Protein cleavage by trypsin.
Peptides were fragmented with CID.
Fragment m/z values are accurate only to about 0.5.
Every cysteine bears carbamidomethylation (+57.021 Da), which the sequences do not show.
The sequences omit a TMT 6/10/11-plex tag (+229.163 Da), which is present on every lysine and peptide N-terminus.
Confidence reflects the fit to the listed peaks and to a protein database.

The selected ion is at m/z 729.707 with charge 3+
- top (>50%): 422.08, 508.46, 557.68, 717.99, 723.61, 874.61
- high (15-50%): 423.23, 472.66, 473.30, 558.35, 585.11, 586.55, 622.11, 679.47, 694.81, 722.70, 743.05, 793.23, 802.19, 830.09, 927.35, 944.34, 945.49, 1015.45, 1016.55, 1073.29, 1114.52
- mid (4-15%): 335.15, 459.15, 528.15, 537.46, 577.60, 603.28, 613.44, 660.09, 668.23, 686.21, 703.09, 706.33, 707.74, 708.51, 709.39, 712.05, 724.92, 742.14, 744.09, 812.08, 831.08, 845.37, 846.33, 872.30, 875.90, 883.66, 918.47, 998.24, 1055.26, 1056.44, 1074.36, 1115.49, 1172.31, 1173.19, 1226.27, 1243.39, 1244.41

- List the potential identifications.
  LFIQNVAVQDSGTYSCR
Match probability: 99%

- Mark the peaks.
  508.46,b7(2+)
874.61,b14-H2O(2+)
557.68,b8(2+)
422.08,y3
723.61,parent-H2O(3+)
802.19,b13(2+)
945.49,y8
927.35,b15(2+) or b6-NH3
679.47,b10(2+)
743.05,y6
585.11,y4
1073.29,y9
622.11,y11(2+) or b9(2+)
944.34,b6
586.55,y10(2+)
722.70,b11(2+)
830.09,y7
1114.52,b8
1015.45,b7
473.30,y8(2+)
845.37,b5
1115.49,b8 iso1
686.21,y5
537.46,y9(2+)
1074.36,y9 iso1
335.15,y2
831.08,y7 iso1
846.33,b5 iso1
528.15,y9-H2O(2+)
1243.39,y11
883.66,b14(2+)
603.28,b3
744.09,y6 iso1
1172.31,y10
577.60,y10-H2O(2+)
668.23,y5-H2O
1173.19,y10 iso1

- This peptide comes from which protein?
  Immunoglobulin superfamily member 3 (Igsf3, Q6ZQA6), residues 903 to 919.